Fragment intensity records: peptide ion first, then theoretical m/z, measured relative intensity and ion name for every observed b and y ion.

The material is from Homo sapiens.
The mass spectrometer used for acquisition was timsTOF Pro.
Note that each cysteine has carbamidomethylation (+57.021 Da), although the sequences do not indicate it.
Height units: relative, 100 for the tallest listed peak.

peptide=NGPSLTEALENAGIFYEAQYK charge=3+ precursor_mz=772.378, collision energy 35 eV
310.176 : 36 (y2)
438.235 : 48 (y3)
469.241 : 79 (b5)
474.727 : 69 (y7(2+))
509.272 : 59 (y4)
570.288 : 50 (b6)
638.314 : 36 (y5)
699.331 : 41 (b7)
770.368 : 100 (b8)
801.378 : 69 (y6)
873.423 : 70 (y15(2+))
883.452 : 42 (b9)
948.446 : 85 (y7)
1012.495 : 43 (b10)
1061.530 : 26 (y8)
1118.552 : 35 (y9)
1126.537 : 36 (b11)
1189.589 : 41 (y10)
1254.596 : 20 (b13)

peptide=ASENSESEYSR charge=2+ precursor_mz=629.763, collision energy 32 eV
425.214 : 71 (y3)
641.289 : 53 (y5)
770.332 : 73 (y6)
857.364 : 64 (y7)
971.406 : 100 (y8)
1100.449 : 66 (y9)

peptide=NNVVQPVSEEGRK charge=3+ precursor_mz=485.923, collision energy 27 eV
229.093 : 75 (b2)
328.162 : 82 (b3)
427.230 : 46 (b4)
555.289 : 52 (b5)
618.321 : 66 (y5)
705.353 : 100 (y6)
804.421 : 17 (y7)
901.474 : 97 (y8)

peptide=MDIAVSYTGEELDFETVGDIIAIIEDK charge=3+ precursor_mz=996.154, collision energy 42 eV
360.159 : 100 (b3)
431.196 : 36 (b4)
504.266 : 89 (y4)
530.264 : 50 (b5)
617.350 : 75 (y5)
688.388 : 37 (y6)
801.472 : 52 (y7)
839.433 : 59 (y15(2+))
881.407 : 76 (b8)
914.556 : 48 (y8)
938.429 : 42 (b9)
1424.625 : 41 (b13)

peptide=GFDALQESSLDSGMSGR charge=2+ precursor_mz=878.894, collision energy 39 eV
232.140 : 32 (y2)
319.172 : 32 (y3)
320.124 : 100 (b3)
391.161 : 61 (b4)
450.213 : 22 (y4)
504.245 : 58 (b5)
507.234 : 29 (y5)
594.266 : 21 (y6)
632.304 : 58 (b6)
709.293 : 40 (y7)
761.346 : 31 (b7)
822.377 : 27 (y8)
848.378 : 37 (b8)
909.409 : 47 (y9)
996.441 : 17 (y10)
1048.495 : 22 (b10)
1125.484 : 40 (y11)
1253.543 : 38 (y12)
1366.627 : 24 (y13)
1437.664 : 21 (y14)

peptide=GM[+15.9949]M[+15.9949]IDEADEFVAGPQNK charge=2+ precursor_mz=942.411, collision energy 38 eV
352.100 : 84 (b3)
465.184 : 65 (b4)
486.267 : 41 (y4)
543.289 : 100 (y5)
580.211 : 34 (b5)
614.326 : 69 (y6)
709.253 : 23 (b6)
713.394 : 47 (y7)
780.290 : 68 (b7)
895.317 : 32 (b8)
989.505 : 25 (y9)
1024.360 : 40 (b9)
1171.428 : 30 (b10)
1175.569 : 30 (y11)
1270.497 : 7 (b11)
1304.612 : 45 (y12)
1341.534 : 18 (b12)

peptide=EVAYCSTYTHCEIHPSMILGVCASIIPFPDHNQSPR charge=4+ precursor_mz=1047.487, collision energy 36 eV
359.204 : 9 (y3)
475.726 : 73 (y8(2+))
549.260 : 51 (y9(2+))
597.786 : 100 (y10(2+))
601.305 : 63 (y5)
654.328 : 44 (y11(2+))
710.870 : 86 (y12(2+))
738.364 : 37 (y6)
876.361 : 21 (b14(2+))
950.444 : 43 (y8)
1147.008 : 89 (b19(2+))
1194.565 : 77 (y10)
1307.649 : 54 (y11)
1384.103 : 72 (b24(2+))
1507.765 : 45 (y13)